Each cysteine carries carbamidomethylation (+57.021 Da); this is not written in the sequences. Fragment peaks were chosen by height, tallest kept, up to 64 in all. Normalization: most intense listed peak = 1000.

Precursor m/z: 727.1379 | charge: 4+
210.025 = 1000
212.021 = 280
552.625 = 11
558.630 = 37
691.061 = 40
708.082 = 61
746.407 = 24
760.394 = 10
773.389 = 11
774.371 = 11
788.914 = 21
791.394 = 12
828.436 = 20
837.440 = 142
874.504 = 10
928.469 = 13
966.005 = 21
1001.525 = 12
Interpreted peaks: 746.407 -> y7, 874.504 -> y8 +K, 760.394 -> y14(2+), 788.914 -> y15(2+) +G, 837.440 -> y16(2+) +P, 558.630 -> y16(3+), 966.005 -> y19(2+) +SGL, 1001.525 -> y20(2+) +A, 791.394 -> b7, 828.436 -> y16-18(2+), 773.389 -> b7-18, 774.371 -> b7-17
Suggested sequence: VLTNYEAIASGLPGTSSQIEKPKSETGK 90%
Precursor error: +5.0 ppm
Backbone bonds with an ion: 8 of 27
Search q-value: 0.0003
Neutral mass: 2904.522 Da
Residues the ladder does not order: V1-A7, S10-L12, T15-E20, P22-K28

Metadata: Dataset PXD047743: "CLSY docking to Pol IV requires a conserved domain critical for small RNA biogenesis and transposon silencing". Organism(s): Arabidopsis thaliana. Sample details: material: flowers, immunoprecipitated. Proteolytic enzyme: trypsin. Spectrometer: Q Exactive.